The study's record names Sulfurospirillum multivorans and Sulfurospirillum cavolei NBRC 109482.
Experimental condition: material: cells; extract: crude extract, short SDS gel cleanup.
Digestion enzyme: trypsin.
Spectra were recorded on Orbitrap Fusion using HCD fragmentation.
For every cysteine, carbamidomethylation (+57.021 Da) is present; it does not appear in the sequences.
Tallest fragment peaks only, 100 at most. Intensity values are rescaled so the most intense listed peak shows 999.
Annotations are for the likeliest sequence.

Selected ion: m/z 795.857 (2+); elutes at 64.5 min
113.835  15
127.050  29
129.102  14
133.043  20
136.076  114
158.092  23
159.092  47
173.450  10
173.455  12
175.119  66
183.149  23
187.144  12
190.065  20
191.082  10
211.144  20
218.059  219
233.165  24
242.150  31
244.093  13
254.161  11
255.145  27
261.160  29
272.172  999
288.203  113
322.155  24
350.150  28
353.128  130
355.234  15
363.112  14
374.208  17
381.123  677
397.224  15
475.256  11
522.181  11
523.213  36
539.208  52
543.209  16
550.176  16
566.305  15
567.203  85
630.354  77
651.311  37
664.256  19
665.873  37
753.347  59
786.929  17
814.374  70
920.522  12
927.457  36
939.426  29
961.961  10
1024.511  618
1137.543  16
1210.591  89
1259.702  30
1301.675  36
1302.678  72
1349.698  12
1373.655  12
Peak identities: 133.04 (a1) | 136.08 (Imm-Y) | 158.09 (y1-NH3) | 159.09 (Imm-W) | 175.12 (y1) | 183.15 (int(PI-CO)) | 190.07 (a2) | 211.14 (int(PI)) | 218.06 (b2) | 254.16 (y2-H2O) | 255.15 (y2-NH3) | 272.17 (y2) | 322.16 (int(YW-CO)) | 350.15 (int(YW)) | 353.13 (a3) | 363.11 (b3-H2O) | 374.21 (int(PIY)) | 381.12 (b3) | 397.22 (int(WPI)) | 475.26 (int(PIYT)) | 539.21 (a4) | 543.21 (int(YTYD)) | 567.20 (b4) | 651.31 (y5) | 664.26 (b5) | 753.35 (int(PIYTYD)) | 814.37 (y6) | 927.46 (y7) | 1024.51 (y8) | 1210.59 (y9) | 1373.66 (y10)
Interpretation: CGYWPIYTYDPR 99%
PTMs: only the fixed ones
Chemical formula: C75H99N17O20S
Theoretical neutral mass: 1589.6973 Da
Bonds covered: 8 of 11
Residues whose order the peaks leave open: C1-G2, T8-D10